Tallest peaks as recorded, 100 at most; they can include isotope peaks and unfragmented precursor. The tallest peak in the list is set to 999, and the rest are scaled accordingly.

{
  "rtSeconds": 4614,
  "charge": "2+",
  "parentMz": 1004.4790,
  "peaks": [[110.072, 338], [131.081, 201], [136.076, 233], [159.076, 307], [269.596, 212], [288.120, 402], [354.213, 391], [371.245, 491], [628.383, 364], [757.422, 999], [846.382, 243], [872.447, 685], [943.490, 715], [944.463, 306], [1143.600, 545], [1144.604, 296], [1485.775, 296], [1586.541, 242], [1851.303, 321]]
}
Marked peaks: y3+ +PVR = 371.245, y6+ +TGV = 628.383, y7+ +E = 757.422, y8+ +N[+0.9840] = 872.447, y9+ +A = 943.490, y11+ +TV = 1143.600, b2+ +SA = 159.076, b3+ +E = 288.120, y3-NH3+ = 354.213, a2+ = 131.081, imm. Y = 136.076, y11+ isotope = 1144.604
Leading candidate: SAEYDDALTVAN[+0.9840]ETGVPVR, probability 0.90
Formula: C85H134N22O34
Theoretical neutral mass: 2006.9433 Da
Precursor error: +0.1 ppm
Explained intensity: 74%
Taxon: Haloferax volcanii
Residues whose order the peaks leave open: S1-A2, Y4-L8, T9-V10, T14-V16, P17-R19

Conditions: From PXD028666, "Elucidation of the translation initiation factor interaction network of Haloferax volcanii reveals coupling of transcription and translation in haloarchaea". The sample is from Haloferax volcanii. Experimental condition: material: cytoplasmic extract, nickel affinity eluate; extract: His6-tag co-affinity isolation, tryptic digest. Peptides were generated by digestion with trypsin. Spectra from LTQ Orbitrap Velos, fragmentation method HCD.